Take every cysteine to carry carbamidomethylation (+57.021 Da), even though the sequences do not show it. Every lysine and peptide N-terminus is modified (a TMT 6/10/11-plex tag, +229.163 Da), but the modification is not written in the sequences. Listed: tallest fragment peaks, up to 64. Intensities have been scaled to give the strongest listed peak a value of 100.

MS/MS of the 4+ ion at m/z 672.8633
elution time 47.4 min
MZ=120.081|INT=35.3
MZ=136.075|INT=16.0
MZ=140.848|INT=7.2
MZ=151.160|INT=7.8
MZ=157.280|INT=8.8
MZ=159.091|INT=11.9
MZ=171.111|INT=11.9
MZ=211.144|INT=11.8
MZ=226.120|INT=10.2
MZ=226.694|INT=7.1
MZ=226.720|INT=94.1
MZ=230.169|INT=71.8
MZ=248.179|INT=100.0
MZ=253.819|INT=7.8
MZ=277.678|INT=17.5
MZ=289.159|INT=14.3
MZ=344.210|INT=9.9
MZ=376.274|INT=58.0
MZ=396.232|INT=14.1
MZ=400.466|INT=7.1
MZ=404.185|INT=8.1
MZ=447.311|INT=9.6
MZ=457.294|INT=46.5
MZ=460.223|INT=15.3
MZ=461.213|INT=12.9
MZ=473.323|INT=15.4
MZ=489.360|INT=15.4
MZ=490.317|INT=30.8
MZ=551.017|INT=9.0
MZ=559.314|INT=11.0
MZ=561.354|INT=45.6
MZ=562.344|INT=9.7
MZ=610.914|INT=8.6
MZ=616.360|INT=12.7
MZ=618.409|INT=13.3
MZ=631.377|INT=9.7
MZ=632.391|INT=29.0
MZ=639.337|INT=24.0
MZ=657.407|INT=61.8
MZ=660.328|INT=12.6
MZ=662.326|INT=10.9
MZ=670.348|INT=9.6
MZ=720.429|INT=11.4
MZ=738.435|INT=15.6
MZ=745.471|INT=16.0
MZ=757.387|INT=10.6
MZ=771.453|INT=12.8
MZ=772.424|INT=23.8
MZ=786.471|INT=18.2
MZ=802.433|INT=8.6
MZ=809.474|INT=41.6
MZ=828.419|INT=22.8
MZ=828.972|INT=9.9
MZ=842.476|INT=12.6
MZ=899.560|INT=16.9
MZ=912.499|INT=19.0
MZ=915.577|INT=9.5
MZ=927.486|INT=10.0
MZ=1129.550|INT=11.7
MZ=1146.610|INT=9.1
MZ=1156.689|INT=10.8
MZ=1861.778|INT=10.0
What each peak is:
376.274: y1 +K
490.317: y2 +N
561.354: y3 +A
632.391: y4 +A
745.471: y5 +L
915.577: y7 +GL
344.210: b1 +N
457.294: b2 +L
738.435: b5 +PPS
809.474: b6 +A
720.429: b5-18
120.081: immonium F
230.169: intact tag
Putative IDs: {"NLPPSAIGDSAGFDAMGLLAANK": 0.99}
Mods: only the fixed ones | Molecular formula: C113[13C]8H196N28[15N]2O36S | Error: -4.4 ppm | Explained intensity: 34% | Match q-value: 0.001 | Neutral mass: 2687.424 Da | Order taken from the database: P3-S5, I7-M16, G17-L18

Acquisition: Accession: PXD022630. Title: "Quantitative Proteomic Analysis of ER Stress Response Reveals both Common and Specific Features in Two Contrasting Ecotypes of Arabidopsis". Species of origin: Arabidopsis thaliana. Sample conditions: material: whole seedlings. For digestion, trypsin was used. The instrument in this experiment was Q Exactive; ions were fragmented by HCD.